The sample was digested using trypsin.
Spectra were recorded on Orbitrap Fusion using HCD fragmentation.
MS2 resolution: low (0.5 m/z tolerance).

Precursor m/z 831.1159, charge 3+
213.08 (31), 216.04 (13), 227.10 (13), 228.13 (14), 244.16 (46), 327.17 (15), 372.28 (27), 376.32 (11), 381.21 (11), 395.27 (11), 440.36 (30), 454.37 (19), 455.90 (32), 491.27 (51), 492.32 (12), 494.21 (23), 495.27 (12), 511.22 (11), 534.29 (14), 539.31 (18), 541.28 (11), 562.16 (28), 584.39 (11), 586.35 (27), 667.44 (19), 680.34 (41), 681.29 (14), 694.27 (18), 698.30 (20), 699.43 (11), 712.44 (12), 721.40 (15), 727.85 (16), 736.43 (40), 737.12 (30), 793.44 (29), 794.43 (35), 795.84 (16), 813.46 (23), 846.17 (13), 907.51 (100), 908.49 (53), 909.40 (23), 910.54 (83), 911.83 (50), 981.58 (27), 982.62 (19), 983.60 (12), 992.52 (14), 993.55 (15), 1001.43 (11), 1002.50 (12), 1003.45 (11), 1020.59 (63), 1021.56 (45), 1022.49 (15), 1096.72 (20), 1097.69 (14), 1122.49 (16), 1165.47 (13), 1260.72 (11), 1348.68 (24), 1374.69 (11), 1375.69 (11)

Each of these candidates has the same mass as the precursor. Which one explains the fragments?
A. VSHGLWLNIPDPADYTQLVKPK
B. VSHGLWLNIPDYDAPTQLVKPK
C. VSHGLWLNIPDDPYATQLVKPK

Selected: B, VSHGLWLNIPDYDAPTQLVKPK.

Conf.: almost certain, 99%
Ion assignments: y2 +PK = 244.16; y3 +K = 372.28; y5 +LV = 584.39; y6 +Q = 712.44; y7 +T = 813.46; y8 +P = 910.54; y8++ = 455.90; y9 +A = 981.58; y10 +D = 1096.72; y12 +DY = 1374.69; y13++ +P = 736.43; b4 = 381.21; b5 +L = 494.21; b6 +W = 680.34; b7 +L = 793.44; b8 +N = 907.51; b9 +I = 1020.59; b12++ +PDY = 698.30; y2-NH3 = 227.10; a9 = 992.52; b8++ or y4-NH3 = 454.37; y13+++ or y9++ = 491.27; b6 M+1 = 681.29; b8 M+1 = 908.49; y9 M+1 = 982.62; b9 M+1 = 1021.56; y10 M+1 = 1097.69; y12 M+1 = 1375.69